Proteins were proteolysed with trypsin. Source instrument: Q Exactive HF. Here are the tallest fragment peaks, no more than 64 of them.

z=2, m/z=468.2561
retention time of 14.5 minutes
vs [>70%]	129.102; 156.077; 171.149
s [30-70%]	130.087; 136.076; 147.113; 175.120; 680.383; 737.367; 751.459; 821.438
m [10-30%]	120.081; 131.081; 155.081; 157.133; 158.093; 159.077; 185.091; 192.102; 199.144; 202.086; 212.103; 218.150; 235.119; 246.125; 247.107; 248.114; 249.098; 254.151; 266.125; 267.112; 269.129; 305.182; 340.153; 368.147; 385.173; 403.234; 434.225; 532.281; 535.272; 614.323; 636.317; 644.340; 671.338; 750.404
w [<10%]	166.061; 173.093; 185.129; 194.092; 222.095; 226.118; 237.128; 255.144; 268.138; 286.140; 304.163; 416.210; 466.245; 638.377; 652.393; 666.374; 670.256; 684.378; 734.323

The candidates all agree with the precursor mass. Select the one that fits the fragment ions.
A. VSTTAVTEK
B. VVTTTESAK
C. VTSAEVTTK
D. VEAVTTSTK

B, VVTTTESAK.

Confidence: 0.99
Peak identities: 129.102: y1-H2O, 130.087: y1-NH3, 147.113: y1, 171.149: a2, 199.144: b2, 218.150: y2, 268.138: y5^2+, 305.182: y3, 416.210: y4-H2O, 434.225: y4, 535.272: y5, 636.317: y6, 737.367: y7